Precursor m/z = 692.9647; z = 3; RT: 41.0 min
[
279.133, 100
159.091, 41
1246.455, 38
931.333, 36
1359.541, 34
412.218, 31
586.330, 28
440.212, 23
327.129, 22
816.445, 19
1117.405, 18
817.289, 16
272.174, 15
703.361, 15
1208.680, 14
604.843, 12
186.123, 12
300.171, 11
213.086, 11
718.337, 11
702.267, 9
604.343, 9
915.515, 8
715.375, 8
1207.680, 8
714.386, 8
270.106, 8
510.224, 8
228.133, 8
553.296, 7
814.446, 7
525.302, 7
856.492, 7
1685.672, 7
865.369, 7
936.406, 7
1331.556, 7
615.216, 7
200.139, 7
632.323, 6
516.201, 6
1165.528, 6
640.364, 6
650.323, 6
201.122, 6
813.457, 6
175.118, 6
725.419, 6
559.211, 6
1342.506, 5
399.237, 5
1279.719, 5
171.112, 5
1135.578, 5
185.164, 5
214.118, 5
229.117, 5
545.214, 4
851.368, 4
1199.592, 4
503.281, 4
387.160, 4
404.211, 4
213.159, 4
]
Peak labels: 279.13 is y2, 718.34 is y7, 387.16 is b3, 516.20 is b4, 702.27 is b6, 817.29 is b7, 931.33 is b8, 1117.41 is b9, 559.21 is b9++, 1246.46 is b10, 1359.54 is b11, 1685.67 is b15, 615.22 is b10-NH3++, 1342.51 is b11-NH3, 171.11 is int. GL, 213.09 is int. PD, 228.13 is int. GGL, 270.11 is int. PDG, 327.13 is int. PDGG, 440.21 is int. PDGGL, 159.09 is immonium W
Best match: RDDEGEDNWELPDGGLPY (confident, 99%)
Formula: C89H125N23O35 | Calculated monoisotopic mass: 2075.8708 Da | Precursor error: +0.7 ppm | Bonds covered: 10 of 17 | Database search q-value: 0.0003 | Measured neutral mass: 2075.872 Da

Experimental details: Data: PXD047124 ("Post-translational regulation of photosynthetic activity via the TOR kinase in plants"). Organism: Nicotiana benthamiana. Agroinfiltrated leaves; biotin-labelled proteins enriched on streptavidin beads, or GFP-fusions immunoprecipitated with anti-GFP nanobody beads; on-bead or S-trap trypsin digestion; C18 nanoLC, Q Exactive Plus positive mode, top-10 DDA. Conditions of this sample: material: leaf; treatment: vehicle (DMSO). The protein sample was treated with trypsin for digestion. Precursor fragmentation: HCD.